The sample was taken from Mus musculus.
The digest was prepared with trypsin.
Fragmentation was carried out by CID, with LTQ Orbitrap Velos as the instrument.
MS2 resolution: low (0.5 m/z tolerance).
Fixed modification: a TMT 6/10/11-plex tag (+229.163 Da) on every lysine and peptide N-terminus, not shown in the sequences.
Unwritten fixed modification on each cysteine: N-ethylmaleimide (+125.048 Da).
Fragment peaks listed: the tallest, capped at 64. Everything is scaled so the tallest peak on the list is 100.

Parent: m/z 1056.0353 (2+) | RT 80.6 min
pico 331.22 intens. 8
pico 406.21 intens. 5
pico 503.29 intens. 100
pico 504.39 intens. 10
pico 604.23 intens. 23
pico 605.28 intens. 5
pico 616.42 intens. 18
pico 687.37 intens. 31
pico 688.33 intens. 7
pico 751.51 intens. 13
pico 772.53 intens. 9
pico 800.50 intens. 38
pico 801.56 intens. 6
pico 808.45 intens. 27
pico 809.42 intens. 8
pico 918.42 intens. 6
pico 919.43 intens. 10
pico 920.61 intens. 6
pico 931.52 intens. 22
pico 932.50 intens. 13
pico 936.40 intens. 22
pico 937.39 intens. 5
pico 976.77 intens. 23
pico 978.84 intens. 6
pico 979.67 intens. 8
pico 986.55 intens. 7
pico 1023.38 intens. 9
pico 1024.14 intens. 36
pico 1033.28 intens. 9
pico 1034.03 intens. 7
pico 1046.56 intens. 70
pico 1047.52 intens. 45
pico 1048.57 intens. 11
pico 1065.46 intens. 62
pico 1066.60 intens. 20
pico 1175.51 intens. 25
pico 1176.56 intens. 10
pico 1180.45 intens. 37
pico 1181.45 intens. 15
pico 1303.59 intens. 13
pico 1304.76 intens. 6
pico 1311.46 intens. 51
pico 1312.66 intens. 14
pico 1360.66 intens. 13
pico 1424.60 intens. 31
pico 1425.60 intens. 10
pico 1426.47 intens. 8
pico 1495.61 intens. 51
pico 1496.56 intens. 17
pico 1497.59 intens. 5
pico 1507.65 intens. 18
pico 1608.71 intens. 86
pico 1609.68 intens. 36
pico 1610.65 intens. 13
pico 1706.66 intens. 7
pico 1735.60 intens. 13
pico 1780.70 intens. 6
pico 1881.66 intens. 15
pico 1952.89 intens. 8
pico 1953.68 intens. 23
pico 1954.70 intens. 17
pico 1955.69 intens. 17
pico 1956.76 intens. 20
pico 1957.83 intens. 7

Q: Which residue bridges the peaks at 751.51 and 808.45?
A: Peak-to-peak difference 56.94; matches glycine (G), residue mass 57.02.

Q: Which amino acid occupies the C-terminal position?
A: K, that is, lysine.

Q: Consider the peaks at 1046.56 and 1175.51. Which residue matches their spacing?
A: The observed gap, 128.95, agrees with the residue mass of glutamate (E), 129.04.

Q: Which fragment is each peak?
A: 503.29 is b3, 1608.71 is y11, 1046.56 is b8, 1065.46 is y6, 1311.46 is y8, 1495.61 is y10, 800.50 is b6, 1180.45 is y7, 1609.68 is y11+i, 1424.60 is y9, 687.37 is b5, 808.45 is y4, 1175.51 is b9, 604.23 is y2, 931.52 is b7, 936.40 is y5, 1066.60 is y6+i, 1507.65 is b12, 616.42 is b4, 1496.56 is y10+i, 1181.45 is y7+i, 1312.66 is y8+i, 932.50 is b7+i, 751.51 is y3, 1360.66 is b11, 1303.59 is b10, 1735.60 is b13, 919.43 is y5-NH3, 504.39 is b3+i, 1176.56 is b9+i, 1425.60 is y9+i, 772.53 is a6, 809.42 is y4+i, 331.22 is b1, 688.33 is b5+i, 1706.66 is y12-NH3, 1780.70 is y13, 1304.76 is b10+i, 918.42 is y5-H2O, 920.61 is y5-NH3+i, 801.56 is b6+i, 937.39 is y5+i, 605.28 is y2+i

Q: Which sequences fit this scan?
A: TGDIALMDEQGFCK
ID confidence: very strong

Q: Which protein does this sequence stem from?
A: Medium-chain acyl-CoA ligase ACSF2, mitochondrial (Acsf2, Q8VCW8), residues 491 to 504.